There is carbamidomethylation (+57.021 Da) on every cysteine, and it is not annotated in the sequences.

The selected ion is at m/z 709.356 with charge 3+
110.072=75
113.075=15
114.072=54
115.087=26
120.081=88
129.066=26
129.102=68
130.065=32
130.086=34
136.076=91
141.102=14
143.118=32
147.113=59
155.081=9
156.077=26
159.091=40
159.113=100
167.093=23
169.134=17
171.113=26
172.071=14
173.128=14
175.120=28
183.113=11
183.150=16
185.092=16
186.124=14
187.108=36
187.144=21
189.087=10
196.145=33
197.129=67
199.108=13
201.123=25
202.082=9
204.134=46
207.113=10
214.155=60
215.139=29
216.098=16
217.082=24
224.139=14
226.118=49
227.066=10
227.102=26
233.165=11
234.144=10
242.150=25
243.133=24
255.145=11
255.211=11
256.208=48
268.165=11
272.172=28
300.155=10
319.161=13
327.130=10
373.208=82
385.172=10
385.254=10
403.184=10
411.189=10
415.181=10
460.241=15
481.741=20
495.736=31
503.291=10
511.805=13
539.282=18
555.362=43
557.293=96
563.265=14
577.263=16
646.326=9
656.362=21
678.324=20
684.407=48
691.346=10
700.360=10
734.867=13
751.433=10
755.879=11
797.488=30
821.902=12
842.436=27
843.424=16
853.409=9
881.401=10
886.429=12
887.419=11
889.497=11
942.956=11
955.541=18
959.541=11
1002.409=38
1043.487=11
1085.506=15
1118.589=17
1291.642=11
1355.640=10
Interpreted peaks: 147.113 is y1; 373.208 is y3; 187.108 is y3++; 460.241 is y4; 557.293 is y5; 656.362 is y6; 842.436 is y7; 1118.589 is y9; 700.360 is y12++; 821.902 is y14++; 942.956 is y16++; 242.150 is b2; 129.102 is y1-H2O; 130.086 is y1-NH3; 539.282 is y5-H2O; 691.346 is y12-H2O++; 224.139 is b2-H2O; 853.409 is b8-H2O; 495.736 is b9-H2O++; 577.263 is b10-H2O++; 214.155 is a2; 411.189 is PSPE internal; 110.072 is H immonium; 136.076 is Y immonium; 159.091 is W immonium
Candidate: QIIEDQSGHYIWVPSPEK
Chance of being right: 99%
Formula: C97H144N24O30
Theoretical neutral mass: 2125.0480 Da
Backbone bonds with an ion: 10 of 17
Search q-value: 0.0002
Protein's organism: Homo sapiens
Neutral mass: 2125.046 Da

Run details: The sample was taken from Homo sapiens. Experimental condition: strain: HEK293T; material: cells; genotype: overexpression of Flag-CaMKK2; treatment: pull-down with bait Flag-CaMKK2; extract: anti-Flag immunoprecipitate. Peptides were generated by digestion with trypsin. Spectra were recorded on Q Exactive using HCD fragmentation.